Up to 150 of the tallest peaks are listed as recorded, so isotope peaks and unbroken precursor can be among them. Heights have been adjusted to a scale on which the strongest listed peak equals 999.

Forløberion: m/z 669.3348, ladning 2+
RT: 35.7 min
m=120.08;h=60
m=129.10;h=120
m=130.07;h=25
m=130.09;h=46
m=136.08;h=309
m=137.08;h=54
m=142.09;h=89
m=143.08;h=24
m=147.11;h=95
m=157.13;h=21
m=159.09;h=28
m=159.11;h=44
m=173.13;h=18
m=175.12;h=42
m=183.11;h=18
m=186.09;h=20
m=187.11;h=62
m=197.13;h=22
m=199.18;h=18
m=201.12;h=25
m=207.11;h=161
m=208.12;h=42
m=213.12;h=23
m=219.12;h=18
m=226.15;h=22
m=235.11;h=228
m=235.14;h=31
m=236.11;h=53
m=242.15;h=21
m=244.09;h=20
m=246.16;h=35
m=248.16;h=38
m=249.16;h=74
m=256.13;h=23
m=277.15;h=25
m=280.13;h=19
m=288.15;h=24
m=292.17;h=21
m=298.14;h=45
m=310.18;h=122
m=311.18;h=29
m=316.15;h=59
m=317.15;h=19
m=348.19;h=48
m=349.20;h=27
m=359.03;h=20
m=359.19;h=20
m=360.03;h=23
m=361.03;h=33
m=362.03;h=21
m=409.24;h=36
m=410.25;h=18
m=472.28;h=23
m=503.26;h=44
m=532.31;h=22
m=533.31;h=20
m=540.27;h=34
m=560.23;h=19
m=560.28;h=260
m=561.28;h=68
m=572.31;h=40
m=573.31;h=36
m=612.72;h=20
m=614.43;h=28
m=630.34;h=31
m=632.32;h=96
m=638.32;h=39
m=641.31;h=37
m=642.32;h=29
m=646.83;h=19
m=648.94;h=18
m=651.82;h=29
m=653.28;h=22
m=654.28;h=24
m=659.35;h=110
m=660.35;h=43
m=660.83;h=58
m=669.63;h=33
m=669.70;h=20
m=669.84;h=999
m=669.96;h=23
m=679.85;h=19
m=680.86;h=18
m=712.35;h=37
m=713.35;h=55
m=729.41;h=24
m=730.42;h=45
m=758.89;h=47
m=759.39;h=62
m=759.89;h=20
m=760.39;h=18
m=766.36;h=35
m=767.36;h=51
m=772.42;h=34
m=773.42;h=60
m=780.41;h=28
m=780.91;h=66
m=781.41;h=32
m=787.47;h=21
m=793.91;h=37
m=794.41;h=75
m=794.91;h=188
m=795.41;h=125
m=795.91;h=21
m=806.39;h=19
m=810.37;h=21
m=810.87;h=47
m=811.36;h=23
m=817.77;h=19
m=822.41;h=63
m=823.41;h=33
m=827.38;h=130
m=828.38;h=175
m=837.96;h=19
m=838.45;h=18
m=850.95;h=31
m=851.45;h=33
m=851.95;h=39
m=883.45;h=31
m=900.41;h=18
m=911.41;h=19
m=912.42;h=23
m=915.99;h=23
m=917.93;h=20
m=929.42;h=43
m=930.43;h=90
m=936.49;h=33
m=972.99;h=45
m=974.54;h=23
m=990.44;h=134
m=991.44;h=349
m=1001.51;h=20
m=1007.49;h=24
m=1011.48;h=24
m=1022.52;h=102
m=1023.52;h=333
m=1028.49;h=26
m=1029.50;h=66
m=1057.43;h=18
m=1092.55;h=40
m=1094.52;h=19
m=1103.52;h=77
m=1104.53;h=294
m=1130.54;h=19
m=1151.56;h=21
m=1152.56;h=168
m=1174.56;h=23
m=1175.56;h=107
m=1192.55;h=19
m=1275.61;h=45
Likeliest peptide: K[Carboxymethyl]ESYSIYVYK [likely, 75%]
Observed mass: 1336.655 Da
Fragment matches:
- 129.10: y(1)-H2O
- 130.09: y(1)-NH3
- 136.08: imm. Y
- 137.08: imm. Y isotope
- 147.11: y(1)
- 159.11: a(1)
- 288.15: a(2)
- 292.17: y(2)-H2O
- 298.14: b(2)-H2O
- 310.18: y(2)
- 311.18: y(2) isotope
- 316.15: b(2)
- 317.15: b(2) isotope
- 409.24: y(3)
- 410.25: y(3) isotope
- 572.31: y(4)
- 653.28: b(5)
- 766.36: b(6)
- 772.42: y(6)
- 911.41: b(7)-H2O
- 929.42: b(7)
- 1022.52: y(8)
- 1028.49: b(8)
- 1151.56: y(9)

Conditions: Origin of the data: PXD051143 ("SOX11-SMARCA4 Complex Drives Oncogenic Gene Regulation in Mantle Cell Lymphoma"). The sample analysed here came from Homo sapiens. Experimental condition: strain: JVM2; material: nuclear protein extract; genotype: BioID2-SOX11 fusion; treatment: doxycycline 0.1 ug/mL and biotin 50 uM; time: 24 h; extract: streptavidin pull-down of biotinylated proteins. enzyme=trypsin. Mass spectrometer: Orbitrap Fusion Lumos. Fragmentation method: HCD.